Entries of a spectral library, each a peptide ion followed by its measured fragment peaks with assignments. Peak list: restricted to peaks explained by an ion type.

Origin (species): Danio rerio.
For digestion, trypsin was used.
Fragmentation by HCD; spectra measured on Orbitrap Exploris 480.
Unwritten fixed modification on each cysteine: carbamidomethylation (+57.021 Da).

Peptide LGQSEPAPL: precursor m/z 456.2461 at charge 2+
132.102|32 [y1+]
141.103|21 [int PA-CO]
143.118|22 [a2+]
169.098|72 [int PA]
171.113|38 [b2+]
186.089|19 [int GQ]
199.071|21 [int SE-H2O]
211.145|18 [y2-H2O+]
216.099|20 [int QS]
217.082|18 [int SE]
229.155|1000 [y2+]
282.182|40 [y3-H2O+]
299.172|52 [b3+]
386.206|22 [b4+]
397.244|28 [y4+]
497.235|53 [b5-H2O+]
515.248|66 [b5+]
665.323|47 [b7-H2O+]
666.310|20 [b7-NH3+]
683.334|91 [b7+]
Estimated probability: 0.99

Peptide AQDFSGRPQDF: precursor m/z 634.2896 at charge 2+
120.081|138 [immonium F]
172.109|40 [a2+]
183.077|269 [b2-NH3+]
200.103|338 [b2+]
226.120|90 [int PQ]
244.093|86 [int QD]
298.104|90 [b3-NH3+]
315.130|264 [b3+]
341.147|50 [int PQD]
485.235|115 [b9-H2O++]
506.225|120 [y4+]
589.766|83 [y10-H2O++]
719.346|256 [y6+]
762.357|102 [b7+]
788.372|89 [y7-H2O+]
806.378|526 [y7+]
953.449|451 [y8+]
987.469|47 [b9+]
1068.476|1000 [y9+]
1179.512|110 [y10-NH3+]
Estimated probability: 0.99

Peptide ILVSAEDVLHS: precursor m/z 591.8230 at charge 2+
110.072|240 [immonium H]
199.181|1000 [a2+]
227.176|863 [b2+]
243.109|446 [y2+]
356.192|170 [y3+]
570.277|78 [y5+]
699.336|87 [y6+]
752.356|141 [y7-H2O+]
770.371|224 [y7+]
857.396|592 [y8+]
956.466|413 [y9+]
1069.548|131 [y10+]
Estimated probability: 0.99